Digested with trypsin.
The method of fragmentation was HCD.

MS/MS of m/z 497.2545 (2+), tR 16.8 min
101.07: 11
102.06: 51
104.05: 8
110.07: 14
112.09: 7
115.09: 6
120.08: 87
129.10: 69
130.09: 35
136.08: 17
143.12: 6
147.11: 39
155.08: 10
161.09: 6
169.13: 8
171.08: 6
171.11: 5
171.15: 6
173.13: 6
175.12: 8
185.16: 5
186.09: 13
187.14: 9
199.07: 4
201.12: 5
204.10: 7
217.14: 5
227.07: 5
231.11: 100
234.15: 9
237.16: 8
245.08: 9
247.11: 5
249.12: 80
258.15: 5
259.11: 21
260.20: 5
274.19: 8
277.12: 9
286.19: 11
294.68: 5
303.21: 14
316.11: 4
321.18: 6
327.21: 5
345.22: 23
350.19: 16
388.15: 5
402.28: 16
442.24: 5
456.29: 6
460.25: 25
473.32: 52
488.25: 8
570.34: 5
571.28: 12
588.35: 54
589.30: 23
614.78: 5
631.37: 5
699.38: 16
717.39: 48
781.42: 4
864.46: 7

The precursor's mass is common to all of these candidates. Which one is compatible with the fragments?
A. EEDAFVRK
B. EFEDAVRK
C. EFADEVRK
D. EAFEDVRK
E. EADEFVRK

B, EFEDAVRK. b and y ions with a match: 4 for A, 10 for B, 6 for C, 4 for D and 5 for E.

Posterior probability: 99%
Matched peaks:
- 147.11: y_1
- 303.21: y_2
- 402.28: y_3
- 473.32: y_4
- 237.16: y_4++
- 588.35: y_5
- 294.68: y_5++
- 717.39: y_6
- 864.46: y_7
- 277.12: b_2
- 129.10: y_1-H2O
- 130.09: y_1-NH3
- 286.19: y_2-NH3
- 456.29: y_4-NH3
- 570.34: y_5-H2O
- 699.38: y_6-H2O
- 350.19: y_6-H2O++
- 259.11: b_2-H2O
- 388.15: b_3-H2O
- 102.06: a_1
- 249.12: a_2
- 488.25: precursor-H2O++
- 143.12: int. AV-CO
- 171.11: int. AV
- 227.07: int. ED-H2O
- 245.08: int. ED
- 316.11: int. EDA
- 327.21: int. AVR
- 442.24: int. DAVR
- 112.09: Imm-R-NH3
- 120.08: Imm-F